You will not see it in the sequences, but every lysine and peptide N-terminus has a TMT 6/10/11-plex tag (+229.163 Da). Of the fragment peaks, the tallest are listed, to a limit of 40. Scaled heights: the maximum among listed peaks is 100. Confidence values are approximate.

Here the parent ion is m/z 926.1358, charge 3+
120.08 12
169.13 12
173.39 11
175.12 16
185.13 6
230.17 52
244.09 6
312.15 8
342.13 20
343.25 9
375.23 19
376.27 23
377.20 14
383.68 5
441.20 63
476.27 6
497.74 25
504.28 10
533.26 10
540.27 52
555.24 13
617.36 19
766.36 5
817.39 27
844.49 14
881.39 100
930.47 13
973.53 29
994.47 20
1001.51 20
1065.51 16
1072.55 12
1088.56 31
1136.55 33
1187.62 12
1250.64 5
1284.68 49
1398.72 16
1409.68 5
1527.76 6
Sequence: M[Oxidation]YPEDLAALENPVDENIIESLR
Probability: 99%
Mods: oxidation on M1
Error: +0.6 ppm
Matched intensity: 86%
Cleavages seen: 18 of 21
Species: Drosophila melanogaster
Residues whose order the peaks leave open: P3-E4, N16-I17, S20-L21
Fragment assignments:
y1	175.12
LA internal	185.13
intact tag	230.17
EN internal	244.09
PVD internal	312.15
PED internal	342.13
y3	375.23
b1	377.20
PVDE internal	441.20
b2-64	476.27
y4	504.28
b2	540.27
PVDEN internal	555.24
y5	617.36
b4	766.36
b5-64	817.39
y7	844.49
b5	881.39
b6-64	930.47
y8	973.53
b6	994.47
b7-64	1001.51
b7	1065.51
b8-64	1072.55
y9	1088.56
b8	1136.55
y10	1187.62
y11	1284.68
y12	1398.72
y13	1527.76

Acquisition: Source species: Drosophila melanogaster. Conditions of this sample: run type: fraction series; strain: w1118; material: thorax (skeletal muscle), male; mixed conditions: age 1 week and 8 weeks; fraction: 10. Enzymatic digestion was performed using trypsin. The instrument in this experiment was Orbitrap Fusion; ions were fragmented by HCD.